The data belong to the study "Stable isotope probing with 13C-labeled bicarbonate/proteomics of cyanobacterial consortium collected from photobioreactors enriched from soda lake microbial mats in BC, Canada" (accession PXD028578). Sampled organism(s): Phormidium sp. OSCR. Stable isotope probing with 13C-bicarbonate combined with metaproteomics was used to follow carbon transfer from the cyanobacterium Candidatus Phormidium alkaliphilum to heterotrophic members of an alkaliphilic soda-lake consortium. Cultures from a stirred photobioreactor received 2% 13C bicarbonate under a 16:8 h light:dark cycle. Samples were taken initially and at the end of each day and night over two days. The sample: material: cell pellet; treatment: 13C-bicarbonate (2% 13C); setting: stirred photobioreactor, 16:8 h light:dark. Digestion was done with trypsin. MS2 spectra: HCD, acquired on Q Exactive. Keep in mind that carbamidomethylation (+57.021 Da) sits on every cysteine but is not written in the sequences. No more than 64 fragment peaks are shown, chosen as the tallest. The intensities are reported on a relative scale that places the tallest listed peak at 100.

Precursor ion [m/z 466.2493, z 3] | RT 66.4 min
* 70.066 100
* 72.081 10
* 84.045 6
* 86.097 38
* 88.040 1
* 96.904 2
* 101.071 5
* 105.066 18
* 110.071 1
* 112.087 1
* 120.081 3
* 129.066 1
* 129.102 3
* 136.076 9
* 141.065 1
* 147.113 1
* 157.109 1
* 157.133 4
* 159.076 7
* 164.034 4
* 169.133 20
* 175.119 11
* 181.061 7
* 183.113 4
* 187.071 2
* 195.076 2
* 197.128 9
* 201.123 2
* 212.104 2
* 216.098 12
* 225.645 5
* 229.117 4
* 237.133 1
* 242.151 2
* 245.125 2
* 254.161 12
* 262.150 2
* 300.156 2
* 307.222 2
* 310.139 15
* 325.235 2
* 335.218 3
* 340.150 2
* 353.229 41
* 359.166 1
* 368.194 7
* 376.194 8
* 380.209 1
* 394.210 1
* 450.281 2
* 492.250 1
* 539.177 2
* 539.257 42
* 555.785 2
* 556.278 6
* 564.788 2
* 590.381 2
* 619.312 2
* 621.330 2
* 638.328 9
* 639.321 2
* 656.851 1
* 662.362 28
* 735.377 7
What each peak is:
y1 +R: 175.119
y2 +S: 262.150
y3 +N: 376.194
y4 +Y: 539.257
y5 +V: 638.328
y6 +P: 735.377
y6²⁺: 368.194
b2 +RP: 254.161
b3 +V: 353.229
b4 +P: 450.281
b4²⁺: 225.645
b6 +PD: 662.362
b7²⁺ +P: 380.209
y1-H2O: 157.109
y2-NH3: 245.125
y3-NH3: 359.166
b2-NH3: 237.133
b3-H2O: 335.218
a3: 325.235
PV-CO internal: 169.133
PV internal: 197.128
PPD internal: 310.139
imm(P): 70.066
imm(V): 72.081
imm(D): 88.040
imm(R-NH3): 112.087
imm(Y): 136.076
Leading candidate: RPVPPDPVYNSR (confidence 0.99)
Modifications: none
Chemical formula: C62H97N19O18
Calculated monoisotopic mass: 1395.7259 Da
Precursor mass error: +0.1 ppm
Share of listed intensity explained: 69%
Backbone bonds with an ion: 9 of 11
Precursor neutral mass: 1395.726 Da
Residues whose order the peaks leave open: R1-P2, P5-D6